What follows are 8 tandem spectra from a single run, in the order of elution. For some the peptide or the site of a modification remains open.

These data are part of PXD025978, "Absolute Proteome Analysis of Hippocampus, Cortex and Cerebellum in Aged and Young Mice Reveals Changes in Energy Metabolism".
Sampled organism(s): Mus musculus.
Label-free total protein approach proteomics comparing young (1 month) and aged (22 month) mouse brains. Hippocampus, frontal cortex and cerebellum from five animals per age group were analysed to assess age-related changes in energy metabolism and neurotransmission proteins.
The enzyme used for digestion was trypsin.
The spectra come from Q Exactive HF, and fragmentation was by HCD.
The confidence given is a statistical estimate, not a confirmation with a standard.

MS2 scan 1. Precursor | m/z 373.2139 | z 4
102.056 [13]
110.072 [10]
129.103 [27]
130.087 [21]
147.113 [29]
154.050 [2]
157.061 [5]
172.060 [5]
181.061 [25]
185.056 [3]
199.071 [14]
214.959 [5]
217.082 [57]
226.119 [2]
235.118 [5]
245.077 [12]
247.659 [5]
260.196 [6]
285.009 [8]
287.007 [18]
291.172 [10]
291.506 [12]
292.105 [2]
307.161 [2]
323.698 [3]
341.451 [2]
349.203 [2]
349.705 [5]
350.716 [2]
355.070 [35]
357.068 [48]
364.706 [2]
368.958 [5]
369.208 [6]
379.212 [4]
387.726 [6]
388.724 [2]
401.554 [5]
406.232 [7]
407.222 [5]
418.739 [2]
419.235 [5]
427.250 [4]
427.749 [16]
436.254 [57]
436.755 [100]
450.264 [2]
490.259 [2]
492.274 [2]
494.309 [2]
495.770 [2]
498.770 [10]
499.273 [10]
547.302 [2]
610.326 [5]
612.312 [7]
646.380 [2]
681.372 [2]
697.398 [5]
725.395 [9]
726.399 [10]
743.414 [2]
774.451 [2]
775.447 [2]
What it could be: {"ERQRLQANPHLK": "90%"}
Modifications: none
Elemental formula: C63H108N24O18
Cleavages seen: 5 of 11
Assignments: y1 147.113, y1-18 129.103, y1-17 130.087, a1 102.056, b8(2+) 13C 499.273, b8(2+) 498.770, imm. H 110.072, b6(2+) 406.232, y2 260.196, precursor-17(4+) 13C 369.208, y4(2+) 247.659, precursor-17(4+) 368.958, y4 494.309, b8-17(2+) 490.259, b9(2+) 547.302

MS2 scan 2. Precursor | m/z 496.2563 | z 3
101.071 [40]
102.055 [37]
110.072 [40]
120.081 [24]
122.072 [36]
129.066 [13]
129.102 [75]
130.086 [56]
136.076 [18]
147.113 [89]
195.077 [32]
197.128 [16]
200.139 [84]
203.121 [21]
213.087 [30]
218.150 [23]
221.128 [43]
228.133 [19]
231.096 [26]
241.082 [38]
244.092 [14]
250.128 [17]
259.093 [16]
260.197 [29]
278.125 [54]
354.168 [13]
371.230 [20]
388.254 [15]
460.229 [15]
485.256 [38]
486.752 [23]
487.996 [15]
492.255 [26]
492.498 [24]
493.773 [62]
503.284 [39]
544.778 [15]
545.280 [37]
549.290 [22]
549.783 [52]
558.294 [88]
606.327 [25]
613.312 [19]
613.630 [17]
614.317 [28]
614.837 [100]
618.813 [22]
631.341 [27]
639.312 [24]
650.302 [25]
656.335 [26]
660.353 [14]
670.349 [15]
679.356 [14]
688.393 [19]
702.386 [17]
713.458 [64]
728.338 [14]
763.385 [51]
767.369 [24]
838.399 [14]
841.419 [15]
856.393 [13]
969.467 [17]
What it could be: {"EELERQAQDQIK": "99%"}
Modifications: none
Elemental formula: C61H103N19O24
Cleavages seen: 10 of 11
Assignments: y10(2+) 614.837, y1 147.113, y9(2+) 558.294, y1-18 129.102, y8(2+) 493.773, y1-17 130.086, y9-17(2+) 549.783, imm. Q 101.071, y4 503.284, y8-17(2+) 485.256, b2-18 241.082, a1 102.055, y2 260.197, y5-17 614.317, y5 631.341, a2 231.096, y10-17(2+) 606.327, b6-18 767.369, b5-18 639.312, y9-18(2+) 549.290, y3-17 371.230, y6 702.386, b2 259.093, y11-18(2+) 670.349, y3 388.254, y11(2+) 679.356, internal QD 244.092, b7-18 838.399, b3-18 354.168

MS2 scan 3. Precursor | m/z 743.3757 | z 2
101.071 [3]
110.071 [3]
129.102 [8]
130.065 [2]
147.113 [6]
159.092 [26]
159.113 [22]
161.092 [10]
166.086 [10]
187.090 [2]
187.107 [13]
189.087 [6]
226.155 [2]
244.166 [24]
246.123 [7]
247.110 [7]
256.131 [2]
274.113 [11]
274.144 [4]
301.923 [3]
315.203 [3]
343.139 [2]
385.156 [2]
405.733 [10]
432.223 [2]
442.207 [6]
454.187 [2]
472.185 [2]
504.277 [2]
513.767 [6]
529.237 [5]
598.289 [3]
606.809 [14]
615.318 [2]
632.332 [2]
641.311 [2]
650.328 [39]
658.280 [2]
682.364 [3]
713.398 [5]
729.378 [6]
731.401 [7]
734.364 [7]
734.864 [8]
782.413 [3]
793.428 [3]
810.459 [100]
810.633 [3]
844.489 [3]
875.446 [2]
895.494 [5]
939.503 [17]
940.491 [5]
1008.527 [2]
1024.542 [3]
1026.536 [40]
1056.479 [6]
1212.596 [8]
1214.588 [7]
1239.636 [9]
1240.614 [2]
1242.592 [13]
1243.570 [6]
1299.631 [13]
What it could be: {"SVSWSEPGGRQAPK": "99%"}
Modifications: none
Elemental formula: C64H100N20O21
Cleavages seen: 9 of 13
Assignments: y8 810.459, y10 1026.536, y12(2+) 650.328, imm. W 159.092, y2 244.166, a2 159.113, y9 939.503, y11(2+) 606.809, b12 1242.592, y12 1299.631, b2 187.107, y8(2+) 405.733, y1-18 129.102, precursor-17(2+) 734.864, y11 1212.596, precursor-18(2+) 734.364, a12 1214.588, y1 147.113, y10(2+) 513.767, b4-18 442.207, y7 713.398, b5-18 529.237, b3 274.144, imm. Q 101.071, y8-17 793.428, y11-17(2+) 598.289, y3 315.203, y10-18 1008.527, b6-18 658.280, y2-18 226.155, y12-18(2+) 641.311, b3-18 256.131

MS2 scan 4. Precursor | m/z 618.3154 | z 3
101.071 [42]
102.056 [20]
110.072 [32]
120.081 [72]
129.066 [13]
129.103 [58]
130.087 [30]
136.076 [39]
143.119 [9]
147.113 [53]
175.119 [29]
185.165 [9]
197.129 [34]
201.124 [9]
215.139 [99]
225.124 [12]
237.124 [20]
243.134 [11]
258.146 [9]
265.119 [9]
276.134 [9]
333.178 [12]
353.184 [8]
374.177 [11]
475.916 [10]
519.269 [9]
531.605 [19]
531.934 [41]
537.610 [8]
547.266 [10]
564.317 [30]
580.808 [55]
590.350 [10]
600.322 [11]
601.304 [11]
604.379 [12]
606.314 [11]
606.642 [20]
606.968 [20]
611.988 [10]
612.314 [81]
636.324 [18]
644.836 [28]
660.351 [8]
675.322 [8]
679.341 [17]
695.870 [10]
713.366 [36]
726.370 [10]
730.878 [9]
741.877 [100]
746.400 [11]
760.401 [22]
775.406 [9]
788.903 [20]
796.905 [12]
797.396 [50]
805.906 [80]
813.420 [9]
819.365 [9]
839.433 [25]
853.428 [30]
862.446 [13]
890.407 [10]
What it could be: {"EIQGHQPRIDDIFER": "99%"}
Modifications: none
Elemental formula: C80H125N25O26
Cleavages seen: 9 of 14
Assignments: y12(2+) 741.877, a2 215.139, precursor-18(3+) 612.314, y13(2+) 805.906, imm. F 120.081, y9(2+) 580.808, y13-17(2+) 797.396, imm. Q 101.071, y11(2+) 713.366, imm. H 110.072, y4 564.317, y1 175.119, y10(2+) 644.836, a1 102.056, y10-17(2+) 636.324, y5 679.341, y14(2+) 862.446, y13-18(2+) 796.905, b2-18 225.124, b2 243.134, b5-18 547.266, b3-18 353.184, y13(3+) 537.610, b6-18 675.322

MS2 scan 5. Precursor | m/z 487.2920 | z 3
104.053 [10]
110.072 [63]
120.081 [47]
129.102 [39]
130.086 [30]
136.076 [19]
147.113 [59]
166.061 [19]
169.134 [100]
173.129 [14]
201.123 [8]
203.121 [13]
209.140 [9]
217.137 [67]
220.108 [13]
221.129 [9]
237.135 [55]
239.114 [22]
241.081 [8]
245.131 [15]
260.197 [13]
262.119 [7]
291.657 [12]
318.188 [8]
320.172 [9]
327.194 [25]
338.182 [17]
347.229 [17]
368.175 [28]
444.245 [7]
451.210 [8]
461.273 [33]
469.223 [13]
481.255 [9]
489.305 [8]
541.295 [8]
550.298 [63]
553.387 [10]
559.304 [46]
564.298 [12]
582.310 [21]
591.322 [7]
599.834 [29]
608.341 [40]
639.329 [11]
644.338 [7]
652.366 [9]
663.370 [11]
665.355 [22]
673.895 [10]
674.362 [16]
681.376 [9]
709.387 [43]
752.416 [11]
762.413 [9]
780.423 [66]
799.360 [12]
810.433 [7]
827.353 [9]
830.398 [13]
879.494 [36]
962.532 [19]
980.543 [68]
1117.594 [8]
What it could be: {"ILRLGPSAYTLQK": "85%", "other": "15%"}
Modifications: none
Elemental formula: C67H114N18O18
Cleavages seen: 6 of 12
Assignments: y1 147.113, y11-18(2+) 608.341, y1-18 129.102, y1-17 130.086, imm. Y 136.076, b5 553.387, y12(2+) 673.895, y5 652.366, y4 489.305, y7 810.433

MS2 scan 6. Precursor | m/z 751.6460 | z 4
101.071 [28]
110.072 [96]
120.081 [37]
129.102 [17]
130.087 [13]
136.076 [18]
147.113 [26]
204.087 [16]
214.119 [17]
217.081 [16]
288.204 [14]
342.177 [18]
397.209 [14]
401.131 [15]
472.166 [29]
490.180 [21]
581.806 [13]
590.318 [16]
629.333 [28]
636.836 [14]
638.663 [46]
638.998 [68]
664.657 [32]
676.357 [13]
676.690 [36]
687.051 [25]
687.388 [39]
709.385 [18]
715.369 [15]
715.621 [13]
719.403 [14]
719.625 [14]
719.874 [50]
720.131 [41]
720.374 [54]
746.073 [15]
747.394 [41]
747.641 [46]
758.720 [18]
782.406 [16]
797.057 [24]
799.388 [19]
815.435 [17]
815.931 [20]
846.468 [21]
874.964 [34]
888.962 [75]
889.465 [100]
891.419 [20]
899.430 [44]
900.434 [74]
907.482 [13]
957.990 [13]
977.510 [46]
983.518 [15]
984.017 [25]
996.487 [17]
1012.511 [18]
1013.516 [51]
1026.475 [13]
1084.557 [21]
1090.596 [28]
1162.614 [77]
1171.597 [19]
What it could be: {"RNVSVTAYRPLGGSGGGFHLMDDTVIRK": "60%", "other": "40%"}
Assignments: b18(2+) 13C 889.465, imm. H 110.072, b18(2+) 888.962, b19(3+) 13C 638.998, precursor-17(4+) 13C 747.641, y8 977.510, b19(3+) 638.663, precursor-17(4+) 747.394, imm. F 120.081, y9 1090.596, y1 147.113, y7 846.468, b17(2+) 13C 815.931, imm. Y 136.076, y1-18 129.102, b17(2+) 815.435, b20(3+) 676.357, y1-17 130.087
Probable second peptide in the scan: DTDSAITNCALSYK (2+), giving b2 217.081, y3 397.209, b5 490.180, y8 899.430, y9 1012.511

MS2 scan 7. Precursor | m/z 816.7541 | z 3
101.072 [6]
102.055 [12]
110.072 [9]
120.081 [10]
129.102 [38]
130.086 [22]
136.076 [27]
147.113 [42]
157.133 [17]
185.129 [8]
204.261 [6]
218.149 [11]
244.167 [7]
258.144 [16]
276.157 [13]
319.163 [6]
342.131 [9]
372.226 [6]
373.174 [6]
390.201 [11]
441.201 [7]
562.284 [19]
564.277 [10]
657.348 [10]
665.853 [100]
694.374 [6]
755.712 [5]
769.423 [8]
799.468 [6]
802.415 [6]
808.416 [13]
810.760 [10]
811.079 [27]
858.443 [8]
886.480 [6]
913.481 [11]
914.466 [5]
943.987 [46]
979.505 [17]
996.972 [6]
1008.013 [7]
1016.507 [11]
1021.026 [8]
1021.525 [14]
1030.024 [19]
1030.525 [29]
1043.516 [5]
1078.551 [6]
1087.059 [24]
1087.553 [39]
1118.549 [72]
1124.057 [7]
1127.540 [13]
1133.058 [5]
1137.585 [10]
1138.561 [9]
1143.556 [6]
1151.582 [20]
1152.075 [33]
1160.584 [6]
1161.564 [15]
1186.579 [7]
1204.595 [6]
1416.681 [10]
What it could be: {"ALYEQEIRDLRLAAEDATNEK": "90%"}
Modifications: none
Elemental formula: C104H170N30O38
Cleavages seen: 9 of 20
Assignments: y12(2+) 665.853, b9 1118.549, b16(2+) 943.987, y1 147.113, b19(2+) 13C 1087.553, y1-18 129.102, b20(2+) 13C 1152.075, b18(2+) 13C 1030.525, precursor-17(3+) 811.079, imm. Y 136.076, b19(2+) 1087.059, y1-17 130.086, b20(2+) 1151.582, y5 562.284, b18(2+) 1030.024, b17(2+) 979.505, a2 157.133, y2-18 258.144, b18-17(2+) 1021.525, y2 276.157, imm. E 102.055, y16-18(2+) 913.481, y3 390.201, y12-17(2+) 657.348, precursor-18(3+) 810.760, b2 185.129, b18-18(2+) 1021.026, y19-17(2+) 1124.057, imm. Q 101.072, b11(2+) 694.374, y3-17 373.174, b15(2+) 886.480, b19-17(2+) 1078.551, y10-18 1043.516

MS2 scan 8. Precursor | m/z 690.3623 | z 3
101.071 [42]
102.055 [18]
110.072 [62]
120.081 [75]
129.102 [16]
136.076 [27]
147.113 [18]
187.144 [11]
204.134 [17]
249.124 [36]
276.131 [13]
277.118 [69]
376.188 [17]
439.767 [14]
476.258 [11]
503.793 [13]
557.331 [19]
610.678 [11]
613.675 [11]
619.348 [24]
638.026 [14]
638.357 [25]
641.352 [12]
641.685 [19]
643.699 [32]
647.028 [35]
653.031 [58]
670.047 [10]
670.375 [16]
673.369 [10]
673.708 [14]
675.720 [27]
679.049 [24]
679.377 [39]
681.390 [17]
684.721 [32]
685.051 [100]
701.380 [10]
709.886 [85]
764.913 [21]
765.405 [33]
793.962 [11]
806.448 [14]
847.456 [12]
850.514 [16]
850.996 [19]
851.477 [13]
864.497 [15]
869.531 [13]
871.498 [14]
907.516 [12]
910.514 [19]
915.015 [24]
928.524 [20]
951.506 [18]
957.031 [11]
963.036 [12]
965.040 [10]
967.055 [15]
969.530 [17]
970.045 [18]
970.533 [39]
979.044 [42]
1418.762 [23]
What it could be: {"FEVFQPGDYIIREGTIGK": "90%"}
Modifications: none
Elemental formula: C96H145N23O28
Cleavages seen: 5 of 17
Assignments: y13(2+) 709.886, imm. F 120.081, b2 277.118, imm. Q 101.071, a2 249.124, y14-17(2+) 765.405, imm. Y 136.076, y13 1418.762, y14-18(2+) 764.913, y1 147.113, imm. E 102.055, y2 204.134, b3 376.188, y1-18 129.102